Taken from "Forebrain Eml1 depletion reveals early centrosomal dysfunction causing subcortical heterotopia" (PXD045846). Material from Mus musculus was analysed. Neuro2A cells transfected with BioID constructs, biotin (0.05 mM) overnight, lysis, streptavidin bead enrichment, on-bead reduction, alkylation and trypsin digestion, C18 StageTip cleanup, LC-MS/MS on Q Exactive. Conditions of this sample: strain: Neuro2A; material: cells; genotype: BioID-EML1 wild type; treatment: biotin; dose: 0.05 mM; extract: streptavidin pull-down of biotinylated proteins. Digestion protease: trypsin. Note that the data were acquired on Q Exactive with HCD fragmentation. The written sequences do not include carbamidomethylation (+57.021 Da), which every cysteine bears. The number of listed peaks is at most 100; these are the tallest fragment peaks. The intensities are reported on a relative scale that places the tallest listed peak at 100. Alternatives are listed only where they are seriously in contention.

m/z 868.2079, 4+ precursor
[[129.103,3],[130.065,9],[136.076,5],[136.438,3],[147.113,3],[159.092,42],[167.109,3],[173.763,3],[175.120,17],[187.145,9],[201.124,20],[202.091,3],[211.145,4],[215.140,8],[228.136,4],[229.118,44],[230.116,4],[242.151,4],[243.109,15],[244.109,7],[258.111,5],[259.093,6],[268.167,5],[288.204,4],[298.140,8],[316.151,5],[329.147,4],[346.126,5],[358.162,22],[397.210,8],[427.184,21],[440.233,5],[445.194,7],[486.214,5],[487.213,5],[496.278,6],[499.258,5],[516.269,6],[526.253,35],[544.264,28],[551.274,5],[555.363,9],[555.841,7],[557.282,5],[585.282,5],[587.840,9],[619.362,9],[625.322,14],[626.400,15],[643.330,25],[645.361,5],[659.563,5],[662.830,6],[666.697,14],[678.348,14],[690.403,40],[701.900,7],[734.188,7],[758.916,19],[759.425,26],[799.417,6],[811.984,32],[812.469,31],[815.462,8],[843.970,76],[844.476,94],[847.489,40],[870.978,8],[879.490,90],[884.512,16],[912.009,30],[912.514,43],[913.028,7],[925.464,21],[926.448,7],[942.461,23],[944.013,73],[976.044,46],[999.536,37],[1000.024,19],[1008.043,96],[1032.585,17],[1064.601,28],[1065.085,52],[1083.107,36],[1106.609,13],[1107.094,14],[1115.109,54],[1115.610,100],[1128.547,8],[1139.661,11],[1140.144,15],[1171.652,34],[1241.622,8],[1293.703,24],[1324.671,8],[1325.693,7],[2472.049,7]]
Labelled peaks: y1 175.120 | y2 288.204 | y5 619.362 | y6 690.403 | y10 2+ 587.840 | y11 2+ 645.361 | y12 2+ 701.900 | y13 2+ 758.916 | y14 2+ 815.462 | y15 2+ 843.970 | y16 2+ 879.490 | y17 2+ 944.013 | y18 2+ 1008.043 | y20 2+ 1115.109 | y21 2+ 1171.652 | b2 229.118 | b3 358.162 | b4 445.194 | b5 544.264 | b6 643.330 | b9 942.461 | b10 1128.547 | b11 1241.622 | y5-CH4SO 555.363 | y6-CH4SO 626.400 | y10-CH4SO 2+ 555.841 | y16-CH4SO 2+ 847.489 | y16-NH3 2+ 870.978 | y17-CH4SO 2+ 912.009 | y18-CH4SO 2+ 976.044 | y18-NH3 2+ 999.536 | y20-CH4SO 2+ 1083.107 | b4-H2O 427.184 | b5-H2O 526.253 | b6-H2O 625.322 | b12-H2O 1324.671 | a2 201.124 | a5 516.269 | internal IT-CO 187.145 | internal IT 215.140 | internal IN 228.136 | internal QE-CO 230.116 | internal LQ 242.151 | internal NQ 243.109 | internal GW 244.109 | internal QE 258.111 | internal EE 259.093 | internal ESV-H2O 298.140 | internal ESV 316.151 | internal QEA 329.147 | internal EES 346.126 | internal NQGW 486.214 | immonium W 159.092 | y15 2+ M+1 844.476 | y17-CH4SO 2+ M+1 912.514 | y20 2+ M+1 1115.610
Candidate: VEESVVNQGWITLQEAGINLDRNTLAAM[+15.9949]LIR (confidence 0.99)
PTMs: oxidation on M28
Molecular formula: C150H249N43O49S
Error: -0.3 ppm
Matched intensity: 74%
Bond coverage: 21 of 30
Protein match: Bifunctional ligase/repressor BirA (birA, P06709)
Organism: Escherichia coli
Precursor neutral mass: 3468.802 Da